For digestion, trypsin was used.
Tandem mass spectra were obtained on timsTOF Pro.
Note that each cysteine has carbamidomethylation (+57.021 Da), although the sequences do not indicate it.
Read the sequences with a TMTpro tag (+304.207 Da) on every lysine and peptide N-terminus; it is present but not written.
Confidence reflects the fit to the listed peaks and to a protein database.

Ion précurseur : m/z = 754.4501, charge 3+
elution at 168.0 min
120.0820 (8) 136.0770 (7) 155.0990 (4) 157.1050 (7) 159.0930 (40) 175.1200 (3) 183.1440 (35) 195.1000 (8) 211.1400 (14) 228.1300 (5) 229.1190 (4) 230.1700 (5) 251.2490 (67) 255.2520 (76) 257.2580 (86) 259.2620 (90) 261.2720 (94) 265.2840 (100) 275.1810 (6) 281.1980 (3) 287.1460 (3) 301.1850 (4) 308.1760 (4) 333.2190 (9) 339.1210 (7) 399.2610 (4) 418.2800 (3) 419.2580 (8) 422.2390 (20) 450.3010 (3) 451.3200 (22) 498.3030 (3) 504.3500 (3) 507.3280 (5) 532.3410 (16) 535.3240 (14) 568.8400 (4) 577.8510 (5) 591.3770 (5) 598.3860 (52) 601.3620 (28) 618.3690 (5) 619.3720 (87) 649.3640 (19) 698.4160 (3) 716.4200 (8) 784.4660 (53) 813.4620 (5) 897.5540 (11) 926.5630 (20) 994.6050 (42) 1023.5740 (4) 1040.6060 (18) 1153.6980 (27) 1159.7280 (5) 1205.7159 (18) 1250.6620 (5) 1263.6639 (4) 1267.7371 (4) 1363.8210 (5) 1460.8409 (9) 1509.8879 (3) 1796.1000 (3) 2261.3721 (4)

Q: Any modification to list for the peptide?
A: No, there is none to report.

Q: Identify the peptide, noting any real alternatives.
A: NLSPPLNLNPLWFK
Certainty: very strong
Alternatives: none found

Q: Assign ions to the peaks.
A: b3 (619.3720), y3 (784.4660), y2 (598.3860), y5 (994.6050), Imm-W (159.0930), b3-H2O (601.3620), b8 (1153.6980), y1 (451.3200), int(PPLN) (422.2390), b6 (926.5630), int(PPLNLN) (649.3640), b7 (1040.6060), b2 (532.3410), int(PPLNL) (535.3240), y4 (897.5540), b11-NH3 (1460.8409), b4 (716.4200), b1 (419.2580), Imm-F (120.0820), y11-NH3++ (813.4620), a3 (591.3770), b9 (1267.7371), b7-NH3 (1023.5740), a2 (504.3500), b4-H2O (698.4160)